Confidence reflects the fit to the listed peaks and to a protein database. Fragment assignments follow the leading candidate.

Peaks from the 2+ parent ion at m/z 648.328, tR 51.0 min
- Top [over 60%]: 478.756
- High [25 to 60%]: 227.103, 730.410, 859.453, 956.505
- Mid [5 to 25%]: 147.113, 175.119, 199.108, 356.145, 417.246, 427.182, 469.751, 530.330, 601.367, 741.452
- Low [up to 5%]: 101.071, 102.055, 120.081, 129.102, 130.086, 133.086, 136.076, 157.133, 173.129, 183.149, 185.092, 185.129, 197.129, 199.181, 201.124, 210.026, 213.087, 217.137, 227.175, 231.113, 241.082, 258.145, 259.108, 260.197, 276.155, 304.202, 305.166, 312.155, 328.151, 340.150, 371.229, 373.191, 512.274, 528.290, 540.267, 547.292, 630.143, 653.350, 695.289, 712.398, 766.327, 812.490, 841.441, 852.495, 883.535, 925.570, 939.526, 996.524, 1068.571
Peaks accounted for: 175.12 [y1 +R], 417.25 [y3 +IE], 530.33 [y4 +L], 601.37 [y5 +A], 730.41 [y6 +E], 859.45 [y7 +E], 956.51 [y8 +P], 478.76 [y8^2], 528.29 [y9^2 +V], 241.08 [b2 +[Gln->pyro-Glu]-QE], 340.15 [b3 +V], 695.29 [b6 +PEE], 766.33 [b7 +A], 712.40 [y6-18], 841.44 [y7-18], 469.75 [y8-18^2], 213.09 [a2], 312.16 [a3], 157.13 [internal AL-28], 185.13 [internal AL], 197.13 [internal VP], 199.11 [internal PE-28], 199.18 [internal LI-28], 227.10 [internal PE], 227.18 [internal LI], 356.15 [internal PEE], 427.18 [internal PEEA], 540.27 [internal PEEAL], 653.35 [internal PEEALI], 101.07 [immonium Q], 102.06 [immonium E]
Best match: [Gln->pyro-Glu]-QEVPEEALIER, probability 99%
Chemical formula: C56H90N14O21 | Monoisotopic mass: 1294.6405 Da | Matched intensity: 86% | From protein: Slr0209 protein (slr0209, Q55782) | Protein's organism: Synechocystis sp. | Neutral mass: 1294.641 Da | Order not fixed by the main ion series: Q1-E2, I9-E10

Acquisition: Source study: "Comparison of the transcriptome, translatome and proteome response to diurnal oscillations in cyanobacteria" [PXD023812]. In terms of species, the sample is from Synechocystis sp. PCC 6803 substr. GT-I. Sample conditions: strain: PCC 6803 substrain GT-I; material: cells; medium: BG-11; setting: turbidostat photobioreactor, artificial day-night light regime, 7% CO2. The protein sample was treated with trypsin for digestion. Measured on Q Exactive HF (HCD).